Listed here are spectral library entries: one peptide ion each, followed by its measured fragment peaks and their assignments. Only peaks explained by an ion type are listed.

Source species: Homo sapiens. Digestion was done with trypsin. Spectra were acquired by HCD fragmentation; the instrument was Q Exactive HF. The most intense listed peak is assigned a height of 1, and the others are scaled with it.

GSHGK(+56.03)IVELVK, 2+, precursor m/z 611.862
BEGIN PEAKS
86.097; 0.71 [imm. L/I],
102.056; 0.09 [imm. E],
110.072; 0.60 [imm. H],
129.103; 0.65 [y(1)-H2O],
130.087; 0.51 [y(1)-NH3],
147.114; 1.00 [y(1)],
185.166; 0.08 [IV-CO internal],
195.088; 0.09 [HG internal],
213.161; 0.04 [IV internal],
215.139; 0.03 [EL-CO internal],
225.099; 0.04 [SH internal],
228.172; 0.08 [y(2)-H2O],
229.120; 0.07 [VE internal],
242.151; 0.06 [GK(+56.03) internal],
243.135; 0.05 [EL internal],
246.182; 0.49 [y(2)],
254.125; 0.04 [a(3)],
264.110; 0.25 [b(3)-H2O],
282.121; 0.37 [b(3)],
298.215; 0.04 [K(+56.03)I internal],
318.679; 0.04 [b(6) 2+],
339.142; 0.13 [b(4)],
342.204; 0.09 [IVE internal],
355.234; 0.08 [GK(+56.03)I internal],
359.267; 0.25 [y(3)],
368.213; 0.08 [b(7) 2+],
423.731; 0.03 [b(8)-H2O 2+],
432.735; 0.24 [b(8) 2+],
454.304; 0.05 [GK(+56.03)IV internal],
470.300; 0.04 [y(4)-H2O],
488.310; 0.19 [y(4)],
489.274; 0.08 [b(9) 2+],
492.297; 0.04 [HGK(+56.03)I internal],
505.260; 0.04 [b(5)-H2O],
523.265; 0.35 [b(5)],
539.837; 0.93 [y(9) 2+],
583.350; 0.17 [y(10) 2+],
587.381; 0.18 [y(5)],
602.860; 0.18 [parent-H2O 2+],
636.349; 0.31 [b(6)],
700.466; 0.20 [y(6)],
707.428; 0.04 [a(7)],
735.418; 0.25 [b(7)],
836.465; 0.04 [a(8)],
846.450; 0.09 [b(8)-H2O],
864.462; 0.82 [b(8)],
941.610; 0.76 [y(8)],
949.551; 0.10 [a(9)],
959.533; 0.07 [b(9)-H2O],
977.544; 0.65 [b(9)],
1076.612; 0.21 [b(10)]
END PEAKS
Certainty: good

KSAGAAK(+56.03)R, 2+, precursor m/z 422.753
BEGIN PEAKS
84.082; 1.00 [imm. K-NH3],
101.108; 0.13 [a(1)],
158.092; 0.01 [y(1)-NH3],
175.119; 0.09 [y(1)],
198.124; 0.04 [b(2)-H2O],
199.108; 0.03 [b(2)-NH3],
216.134; 0.04 [b(2)],
287.170; 0.01 [b(3)],
315.191; 0.01 [y(6) 2+],
342.213; 0.03 [y(2)-NH3],
359.240; 0.01 [y(2)],
413.251; 0.01 [y(3)-NH3],
413.749; 0.08 [parent-H2O 2+],
414.242; 0.12 [parent-NH3 2+],
430.278; 0.05 [y(3)],
501.318; 0.04 [y(4)],
558.337; 0.19 [y(5)],
629.374; 0.29 [y(6)],
698.393; 0.03 [y(7)-H2O],
699.384; 0.02 [y(7)-NH3],
716.406; 0.40 [y(7)]
END PEAKS
Certainty: good

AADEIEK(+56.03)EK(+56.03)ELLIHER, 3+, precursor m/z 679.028
BEGIN PEAKS
143.082; 0.51 [b(2)],
175.120; 0.72 [y(1)],
258.110; 0.50 [b(3)],
304.162; 0.24 [y(2)],
316.114; 0.19 [ADE internal],
358.161; 0.09 [DEI internal],
359.158; 0.16 [a(4)],
387.152; 0.31 [b(4)],
427.255; 0.19 [IEK(+56.03) internal],
429.199; 0.11 [ADEI internal],
441.221; 1.00 [y(3)],
554.307; 0.71 [y(4)],
603.323; 0.14 [y(9)-NH3 2+],
611.849; 0.11 [y(9) 2+],
667.395; 0.47 [y(5)],
703.906; 0.32 [y(10) 2+],
704.409; 0.36 [y(10) 2+ M+1],
759.423; 0.35 [y(11)-H2O 2+],
768.425; 0.32 [y(11) 2+],
780.478; 0.44 [y(6)],
813.412; 0.10 [b(7)],
824.966; 0.21 [y(12) 2+],
825.475; 0.36 [y(12) 2+ M+1],
909.514; 0.57 [y(7)],
946.996; 0.15 [y(14) 2+],
1093.640; 0.40 [y(8)],
1222.686; 0.54 [y(9)],
1406.818; 0.14 [y(10)]
END PEAKS
Certainty: good